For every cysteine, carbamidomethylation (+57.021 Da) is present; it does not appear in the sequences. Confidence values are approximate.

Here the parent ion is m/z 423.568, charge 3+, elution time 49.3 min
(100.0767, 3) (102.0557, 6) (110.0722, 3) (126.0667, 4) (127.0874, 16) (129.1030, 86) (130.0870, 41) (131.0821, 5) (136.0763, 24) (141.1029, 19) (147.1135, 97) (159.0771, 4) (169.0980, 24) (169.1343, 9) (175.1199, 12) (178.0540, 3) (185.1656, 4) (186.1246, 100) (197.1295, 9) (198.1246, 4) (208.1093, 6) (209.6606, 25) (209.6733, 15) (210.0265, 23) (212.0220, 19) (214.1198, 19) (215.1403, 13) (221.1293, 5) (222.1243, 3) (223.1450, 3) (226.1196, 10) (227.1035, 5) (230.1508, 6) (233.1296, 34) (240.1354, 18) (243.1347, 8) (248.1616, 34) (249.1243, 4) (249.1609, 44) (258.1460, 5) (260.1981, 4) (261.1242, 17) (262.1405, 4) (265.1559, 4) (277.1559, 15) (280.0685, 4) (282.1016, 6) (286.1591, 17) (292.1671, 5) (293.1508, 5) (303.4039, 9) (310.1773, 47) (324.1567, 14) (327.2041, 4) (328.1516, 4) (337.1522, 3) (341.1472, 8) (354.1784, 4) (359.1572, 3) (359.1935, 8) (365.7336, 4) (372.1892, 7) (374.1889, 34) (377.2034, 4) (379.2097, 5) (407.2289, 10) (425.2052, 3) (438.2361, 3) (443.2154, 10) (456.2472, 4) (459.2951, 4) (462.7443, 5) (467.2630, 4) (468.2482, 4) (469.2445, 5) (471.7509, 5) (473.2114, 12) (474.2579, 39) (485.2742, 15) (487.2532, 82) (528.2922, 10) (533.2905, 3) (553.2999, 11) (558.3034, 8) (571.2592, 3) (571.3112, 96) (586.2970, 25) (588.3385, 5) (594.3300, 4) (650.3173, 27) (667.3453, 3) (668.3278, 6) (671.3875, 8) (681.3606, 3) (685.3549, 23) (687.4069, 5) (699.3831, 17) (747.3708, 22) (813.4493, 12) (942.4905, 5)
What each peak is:
102.0557	imm. E
129.1030	y1-H2O
130.0870	y1-NH3
147.1135	y1
186.1246	a2
214.1198	b2
215.1403	internal-LE-CO
227.1035	internal-PE
230.1508	y2-H2O
240.1354	internal-EK-H2O
243.1347	internal-LE
248.1616	y2
258.1460	internal-EK
277.1559	y5-H2O 2+
286.1591	y5 2+
310.1773	b3-NH3
324.1567	internal-PPE
327.2041	b3
328.1516	internal-PET
354.1784	internal-EKN-H2O
359.1935	y3-H2O
372.1892	internal-EKN
377.2034	y3
407.2289	y7 2+
425.2052	internal-PPET
438.2361	b4-H2O
456.2472	b4
462.7443	y8-H2O 2+
469.2445	internal-EKNP
471.7509	y8 2+
474.2579	y4
485.2742	internal-LEKN
528.2922	y9 2+
553.2999	y5-H2O
571.3112	y5
667.3453	y6-H2O
668.3278	y6-NH3
681.3606	b6-NH3
685.3549	y6
813.4493	y7
942.4905	y8
Peptide: NVLEKNPPETK (99%)
Modifications: none
Molecular formula: C55H93N15O19
Cleavages seen: 9 of 10
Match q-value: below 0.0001
Species: Drosophila melanogaster
Order not fixed by the main ion series: N1-V2

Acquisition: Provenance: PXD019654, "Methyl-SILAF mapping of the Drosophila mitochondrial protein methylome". Sample: Drosophila melanogaster. Peptides were produced with trypsin as the protease. Fragmentation mode: HCD.